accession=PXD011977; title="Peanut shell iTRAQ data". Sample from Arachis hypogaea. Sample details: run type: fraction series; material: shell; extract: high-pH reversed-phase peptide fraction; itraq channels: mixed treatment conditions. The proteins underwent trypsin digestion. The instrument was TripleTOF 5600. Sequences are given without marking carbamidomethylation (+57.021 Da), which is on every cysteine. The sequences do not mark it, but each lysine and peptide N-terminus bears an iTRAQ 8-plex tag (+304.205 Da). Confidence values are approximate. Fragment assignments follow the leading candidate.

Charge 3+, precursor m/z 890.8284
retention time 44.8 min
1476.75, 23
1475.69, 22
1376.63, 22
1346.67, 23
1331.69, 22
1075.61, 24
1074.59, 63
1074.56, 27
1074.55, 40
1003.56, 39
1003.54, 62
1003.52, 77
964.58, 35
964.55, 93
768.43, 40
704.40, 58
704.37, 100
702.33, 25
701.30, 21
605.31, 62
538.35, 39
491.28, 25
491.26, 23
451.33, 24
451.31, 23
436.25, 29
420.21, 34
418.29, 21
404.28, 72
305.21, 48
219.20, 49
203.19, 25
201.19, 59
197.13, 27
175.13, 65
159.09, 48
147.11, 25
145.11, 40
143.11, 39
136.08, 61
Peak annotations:
451.31: y1
491.28: b2
538.35: y2
605.31: b3
704.37: b4
768.43: y4
964.55: y6
1003.56: b6
1074.59: b7
1331.69: b10
What it could be:
#1 ADNVWLAAEGVYLPVTESK (confident, 99%)
Elemental formula: C108[13C]14H192N28[15N]2O36
Calculated monoisotopic mass: 2669.4526 Da
Bonds covered: 10 of 18
Taxon: Arachis hypogaea
Observed mass: 2669.463 Da